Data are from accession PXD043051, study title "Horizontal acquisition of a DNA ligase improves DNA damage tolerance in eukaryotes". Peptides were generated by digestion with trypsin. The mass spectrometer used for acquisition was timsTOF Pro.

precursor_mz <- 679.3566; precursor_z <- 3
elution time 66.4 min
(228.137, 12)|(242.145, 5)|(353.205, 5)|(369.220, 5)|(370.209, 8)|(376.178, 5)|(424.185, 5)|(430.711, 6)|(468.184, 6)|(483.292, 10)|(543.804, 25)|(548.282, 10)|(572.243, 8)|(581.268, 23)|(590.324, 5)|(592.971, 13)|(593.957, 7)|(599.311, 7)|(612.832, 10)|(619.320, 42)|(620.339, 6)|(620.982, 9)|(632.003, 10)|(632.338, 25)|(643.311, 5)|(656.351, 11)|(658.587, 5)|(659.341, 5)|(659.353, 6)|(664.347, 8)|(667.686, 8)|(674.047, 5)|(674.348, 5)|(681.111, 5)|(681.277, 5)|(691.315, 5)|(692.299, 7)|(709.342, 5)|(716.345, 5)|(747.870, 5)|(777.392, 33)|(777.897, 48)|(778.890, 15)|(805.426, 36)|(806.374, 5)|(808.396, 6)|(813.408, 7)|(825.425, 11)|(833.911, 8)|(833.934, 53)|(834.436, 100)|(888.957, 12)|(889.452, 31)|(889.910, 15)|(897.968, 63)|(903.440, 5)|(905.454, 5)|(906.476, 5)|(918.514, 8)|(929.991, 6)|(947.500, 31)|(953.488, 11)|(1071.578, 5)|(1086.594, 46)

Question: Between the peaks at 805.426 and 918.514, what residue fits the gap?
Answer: Spacing 113.088 -> leucine or isoleucine (L/I), residue mass 113.084.

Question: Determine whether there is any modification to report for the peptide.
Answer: Modifications to report: none.

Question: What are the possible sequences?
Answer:
1) AAVQLNDTHPALSVAELMR (99%)

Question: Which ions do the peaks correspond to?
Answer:
  228.14 int. VQ
  242.15 b3
  370.21 b4
  468.18 int. NDTH
  483.29 b5
  543.80 y10^2
  548.28 y4
  619.32 y5
  632.00 y17^3
  777.39 y14^2
  777.90 y14^2 13C
  805.43 y7
  813.41 b8
  825.43 y15-17^2
  833.93 y15^2
  834.44 y15^2 13C
  888.96 y16-18^2
  889.45 y16-17^2
  897.97 y16^2
  918.51 y8
  947.50 y17^2
  1086.59 y10